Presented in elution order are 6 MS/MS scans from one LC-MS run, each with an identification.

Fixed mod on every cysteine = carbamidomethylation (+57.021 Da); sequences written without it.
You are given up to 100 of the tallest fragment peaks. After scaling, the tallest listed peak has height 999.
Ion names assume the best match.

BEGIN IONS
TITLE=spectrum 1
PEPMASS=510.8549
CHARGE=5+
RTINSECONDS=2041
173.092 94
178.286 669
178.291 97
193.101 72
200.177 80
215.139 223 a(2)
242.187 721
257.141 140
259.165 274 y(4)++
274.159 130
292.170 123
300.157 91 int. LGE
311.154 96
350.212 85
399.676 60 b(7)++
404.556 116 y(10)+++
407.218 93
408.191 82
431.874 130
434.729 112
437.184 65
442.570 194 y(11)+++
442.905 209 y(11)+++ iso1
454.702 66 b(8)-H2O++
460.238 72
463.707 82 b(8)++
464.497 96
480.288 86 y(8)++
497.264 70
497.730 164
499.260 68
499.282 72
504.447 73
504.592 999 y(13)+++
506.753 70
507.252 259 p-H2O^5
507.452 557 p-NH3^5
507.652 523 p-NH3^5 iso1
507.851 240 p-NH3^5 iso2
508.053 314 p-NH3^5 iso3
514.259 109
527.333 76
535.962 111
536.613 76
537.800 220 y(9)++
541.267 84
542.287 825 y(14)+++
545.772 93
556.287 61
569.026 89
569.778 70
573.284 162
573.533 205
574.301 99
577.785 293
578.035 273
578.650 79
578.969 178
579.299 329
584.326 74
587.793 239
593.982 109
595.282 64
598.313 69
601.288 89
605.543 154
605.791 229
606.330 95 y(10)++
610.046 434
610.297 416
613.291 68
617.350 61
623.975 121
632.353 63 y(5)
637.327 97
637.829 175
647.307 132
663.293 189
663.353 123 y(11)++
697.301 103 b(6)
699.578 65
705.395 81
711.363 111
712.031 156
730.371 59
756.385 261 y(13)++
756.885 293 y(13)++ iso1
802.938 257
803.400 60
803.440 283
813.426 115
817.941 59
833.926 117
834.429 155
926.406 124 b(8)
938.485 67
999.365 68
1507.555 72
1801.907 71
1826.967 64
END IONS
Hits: {"LEEHGMTQLGENHDITLDVSRR": 0.90}
Formula: C105H172N34O38S
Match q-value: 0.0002

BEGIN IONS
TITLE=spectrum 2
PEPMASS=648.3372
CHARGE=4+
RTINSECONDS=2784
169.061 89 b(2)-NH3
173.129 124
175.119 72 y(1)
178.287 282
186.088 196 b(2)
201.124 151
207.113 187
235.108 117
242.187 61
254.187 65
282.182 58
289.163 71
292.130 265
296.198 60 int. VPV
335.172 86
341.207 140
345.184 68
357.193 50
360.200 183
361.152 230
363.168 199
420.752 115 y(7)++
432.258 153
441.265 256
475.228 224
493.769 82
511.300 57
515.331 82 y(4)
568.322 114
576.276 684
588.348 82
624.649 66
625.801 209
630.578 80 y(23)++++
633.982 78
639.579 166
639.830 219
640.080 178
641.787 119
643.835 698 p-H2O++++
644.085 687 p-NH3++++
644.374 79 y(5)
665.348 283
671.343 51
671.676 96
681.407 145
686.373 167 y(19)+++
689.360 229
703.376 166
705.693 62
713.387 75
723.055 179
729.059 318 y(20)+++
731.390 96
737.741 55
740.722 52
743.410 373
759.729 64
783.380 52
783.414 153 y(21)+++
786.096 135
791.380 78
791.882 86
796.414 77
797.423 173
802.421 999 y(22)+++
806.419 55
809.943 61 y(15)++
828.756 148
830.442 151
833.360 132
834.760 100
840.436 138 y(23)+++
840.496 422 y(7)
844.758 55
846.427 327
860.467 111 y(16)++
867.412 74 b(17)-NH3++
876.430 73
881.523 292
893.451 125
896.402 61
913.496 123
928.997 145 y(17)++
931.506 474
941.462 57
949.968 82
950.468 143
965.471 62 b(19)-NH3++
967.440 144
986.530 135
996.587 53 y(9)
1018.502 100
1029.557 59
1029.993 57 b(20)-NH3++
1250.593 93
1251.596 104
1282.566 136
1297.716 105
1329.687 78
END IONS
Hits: {"ANGYQSLHTSMIGPHGVPVEVQIR": 0.99}
Formula: C113H180N34O34S
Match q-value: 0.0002

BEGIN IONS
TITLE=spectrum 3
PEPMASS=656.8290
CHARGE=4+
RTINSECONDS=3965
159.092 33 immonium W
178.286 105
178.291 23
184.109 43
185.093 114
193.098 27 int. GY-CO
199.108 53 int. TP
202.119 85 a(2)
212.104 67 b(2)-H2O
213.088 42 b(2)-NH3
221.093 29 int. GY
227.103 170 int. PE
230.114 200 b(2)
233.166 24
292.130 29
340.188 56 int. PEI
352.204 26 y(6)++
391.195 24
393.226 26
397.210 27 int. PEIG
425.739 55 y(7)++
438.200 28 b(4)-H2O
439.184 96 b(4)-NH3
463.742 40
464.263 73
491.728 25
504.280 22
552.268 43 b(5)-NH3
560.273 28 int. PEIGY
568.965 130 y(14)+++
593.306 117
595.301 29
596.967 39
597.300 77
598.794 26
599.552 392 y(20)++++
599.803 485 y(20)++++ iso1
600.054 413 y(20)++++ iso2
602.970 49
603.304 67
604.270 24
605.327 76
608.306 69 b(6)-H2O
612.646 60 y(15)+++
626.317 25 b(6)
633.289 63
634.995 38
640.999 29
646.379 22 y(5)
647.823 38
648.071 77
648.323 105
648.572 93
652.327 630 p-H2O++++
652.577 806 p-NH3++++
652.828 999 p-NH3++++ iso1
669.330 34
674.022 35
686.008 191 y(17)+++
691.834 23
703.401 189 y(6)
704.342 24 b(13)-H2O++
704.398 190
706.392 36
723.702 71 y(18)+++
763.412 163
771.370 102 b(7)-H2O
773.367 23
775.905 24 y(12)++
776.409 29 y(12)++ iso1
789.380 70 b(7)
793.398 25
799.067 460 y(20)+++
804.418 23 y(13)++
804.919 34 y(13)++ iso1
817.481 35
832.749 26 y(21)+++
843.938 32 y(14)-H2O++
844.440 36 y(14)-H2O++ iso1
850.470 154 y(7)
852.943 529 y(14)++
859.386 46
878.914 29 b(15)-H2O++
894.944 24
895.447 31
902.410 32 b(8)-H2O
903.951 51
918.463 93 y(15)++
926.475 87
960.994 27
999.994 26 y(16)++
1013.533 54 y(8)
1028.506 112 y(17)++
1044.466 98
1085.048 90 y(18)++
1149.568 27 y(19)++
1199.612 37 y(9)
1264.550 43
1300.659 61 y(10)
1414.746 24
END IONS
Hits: {"QTPEIGYMPGHLTWYFGEELKK": 0.99}
Formula: C123H178N28O34S
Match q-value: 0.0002

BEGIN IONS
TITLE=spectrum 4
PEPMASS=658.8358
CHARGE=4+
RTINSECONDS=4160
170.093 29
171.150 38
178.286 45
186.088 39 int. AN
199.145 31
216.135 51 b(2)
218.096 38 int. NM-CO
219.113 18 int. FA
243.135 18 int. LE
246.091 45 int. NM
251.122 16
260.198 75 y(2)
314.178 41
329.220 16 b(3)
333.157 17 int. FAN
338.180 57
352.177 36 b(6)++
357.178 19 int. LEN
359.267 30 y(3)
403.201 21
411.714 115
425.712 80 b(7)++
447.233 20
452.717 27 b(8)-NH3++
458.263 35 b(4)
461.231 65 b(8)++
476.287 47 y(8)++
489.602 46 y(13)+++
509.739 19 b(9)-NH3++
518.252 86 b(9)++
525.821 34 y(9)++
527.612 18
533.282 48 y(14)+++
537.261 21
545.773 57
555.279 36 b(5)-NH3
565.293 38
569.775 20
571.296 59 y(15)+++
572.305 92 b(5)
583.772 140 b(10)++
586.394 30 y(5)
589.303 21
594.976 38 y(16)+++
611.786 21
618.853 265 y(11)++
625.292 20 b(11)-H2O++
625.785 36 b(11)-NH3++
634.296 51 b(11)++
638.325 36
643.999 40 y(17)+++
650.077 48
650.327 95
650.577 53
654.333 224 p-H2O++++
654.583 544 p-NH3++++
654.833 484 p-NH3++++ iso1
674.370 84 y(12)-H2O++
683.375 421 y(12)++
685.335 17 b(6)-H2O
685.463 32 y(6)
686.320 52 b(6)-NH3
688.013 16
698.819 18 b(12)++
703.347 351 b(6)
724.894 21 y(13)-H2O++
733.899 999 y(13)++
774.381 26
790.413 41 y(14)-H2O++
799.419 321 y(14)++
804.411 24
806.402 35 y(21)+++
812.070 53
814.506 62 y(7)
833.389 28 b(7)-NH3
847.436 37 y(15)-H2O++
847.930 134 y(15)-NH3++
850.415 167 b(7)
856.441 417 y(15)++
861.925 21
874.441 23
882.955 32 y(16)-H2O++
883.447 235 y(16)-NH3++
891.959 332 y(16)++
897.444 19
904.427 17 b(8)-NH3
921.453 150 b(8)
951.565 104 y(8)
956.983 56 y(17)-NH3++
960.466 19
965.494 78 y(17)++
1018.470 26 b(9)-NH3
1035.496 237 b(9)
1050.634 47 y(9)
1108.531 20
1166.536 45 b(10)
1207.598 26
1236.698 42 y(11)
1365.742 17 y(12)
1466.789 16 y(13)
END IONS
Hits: {"SKLENMFANMTEGEVHEVNIVLK": 0.99}
Formula: C114H186N30O37S2
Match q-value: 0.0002

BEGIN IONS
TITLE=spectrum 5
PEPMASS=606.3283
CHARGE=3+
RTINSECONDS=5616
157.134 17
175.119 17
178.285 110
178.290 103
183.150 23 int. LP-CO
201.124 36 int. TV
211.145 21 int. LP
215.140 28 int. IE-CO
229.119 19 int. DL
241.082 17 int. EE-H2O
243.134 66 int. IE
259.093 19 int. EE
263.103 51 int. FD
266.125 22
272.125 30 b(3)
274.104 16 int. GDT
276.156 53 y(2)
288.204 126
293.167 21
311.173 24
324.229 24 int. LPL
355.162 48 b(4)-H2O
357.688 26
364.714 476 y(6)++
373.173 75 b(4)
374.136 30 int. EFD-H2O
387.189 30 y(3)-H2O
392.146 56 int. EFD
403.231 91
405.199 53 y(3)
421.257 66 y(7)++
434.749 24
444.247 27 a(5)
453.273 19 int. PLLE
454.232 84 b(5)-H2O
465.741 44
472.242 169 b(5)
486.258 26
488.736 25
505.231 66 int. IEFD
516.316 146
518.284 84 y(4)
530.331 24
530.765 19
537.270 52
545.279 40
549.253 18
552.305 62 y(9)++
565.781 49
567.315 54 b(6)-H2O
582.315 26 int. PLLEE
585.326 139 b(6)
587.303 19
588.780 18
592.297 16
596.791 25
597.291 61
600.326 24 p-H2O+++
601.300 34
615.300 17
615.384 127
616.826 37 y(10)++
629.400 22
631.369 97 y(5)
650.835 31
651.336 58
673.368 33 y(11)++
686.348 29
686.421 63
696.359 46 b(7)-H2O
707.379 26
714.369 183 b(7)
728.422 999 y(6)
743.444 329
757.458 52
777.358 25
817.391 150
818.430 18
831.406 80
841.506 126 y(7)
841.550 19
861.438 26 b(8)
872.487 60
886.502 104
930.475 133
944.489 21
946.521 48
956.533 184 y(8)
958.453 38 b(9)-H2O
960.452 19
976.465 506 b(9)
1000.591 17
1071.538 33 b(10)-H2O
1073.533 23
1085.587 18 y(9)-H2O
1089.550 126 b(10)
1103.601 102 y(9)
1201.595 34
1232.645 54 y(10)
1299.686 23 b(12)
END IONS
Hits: {"VGDTVIEFDLPLLEEK": 0.99}
Formula: C83H133N17O28
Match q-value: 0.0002

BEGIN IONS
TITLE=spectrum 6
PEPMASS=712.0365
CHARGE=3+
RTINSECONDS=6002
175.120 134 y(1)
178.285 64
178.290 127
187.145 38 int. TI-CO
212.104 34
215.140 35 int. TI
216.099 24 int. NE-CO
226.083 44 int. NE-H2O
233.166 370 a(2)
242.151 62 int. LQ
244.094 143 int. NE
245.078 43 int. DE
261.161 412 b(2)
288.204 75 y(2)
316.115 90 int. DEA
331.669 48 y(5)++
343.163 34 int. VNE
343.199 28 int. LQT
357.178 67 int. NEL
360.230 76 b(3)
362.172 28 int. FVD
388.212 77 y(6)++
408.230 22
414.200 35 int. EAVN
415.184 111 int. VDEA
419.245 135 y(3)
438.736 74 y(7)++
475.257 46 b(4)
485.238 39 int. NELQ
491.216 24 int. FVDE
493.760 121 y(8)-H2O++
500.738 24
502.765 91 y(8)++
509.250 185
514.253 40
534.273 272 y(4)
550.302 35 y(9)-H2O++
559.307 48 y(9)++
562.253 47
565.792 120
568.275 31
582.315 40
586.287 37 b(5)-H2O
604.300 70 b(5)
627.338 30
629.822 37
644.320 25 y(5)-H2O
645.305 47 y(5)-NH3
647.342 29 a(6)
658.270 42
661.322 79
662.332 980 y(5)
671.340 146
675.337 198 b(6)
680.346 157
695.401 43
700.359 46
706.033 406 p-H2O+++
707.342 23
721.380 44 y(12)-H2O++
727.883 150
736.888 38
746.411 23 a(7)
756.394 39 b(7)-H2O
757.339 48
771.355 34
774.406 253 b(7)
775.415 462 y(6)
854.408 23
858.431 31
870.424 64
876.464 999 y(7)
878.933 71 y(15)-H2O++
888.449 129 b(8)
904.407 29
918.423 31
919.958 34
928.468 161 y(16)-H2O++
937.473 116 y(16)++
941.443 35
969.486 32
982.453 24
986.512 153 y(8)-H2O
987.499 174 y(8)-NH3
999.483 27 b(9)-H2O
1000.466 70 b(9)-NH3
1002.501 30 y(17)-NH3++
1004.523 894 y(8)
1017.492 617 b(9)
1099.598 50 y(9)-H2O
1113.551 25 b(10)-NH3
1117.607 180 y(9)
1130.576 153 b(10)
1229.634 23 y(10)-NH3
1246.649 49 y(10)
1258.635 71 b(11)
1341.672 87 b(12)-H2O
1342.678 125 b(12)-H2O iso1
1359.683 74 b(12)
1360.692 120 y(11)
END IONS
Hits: {"IFVDEAVNELQTIQDMLR": 0.99}
Formula: C93H152N24O31S
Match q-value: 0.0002

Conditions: Biological source: Escherichia coli. The sample: fraction: peptide SEC fraction 8. Proteins were digested with trypsin. The instrument was Orbitrap Fusion Lumos, and the fragmentation method was HCD.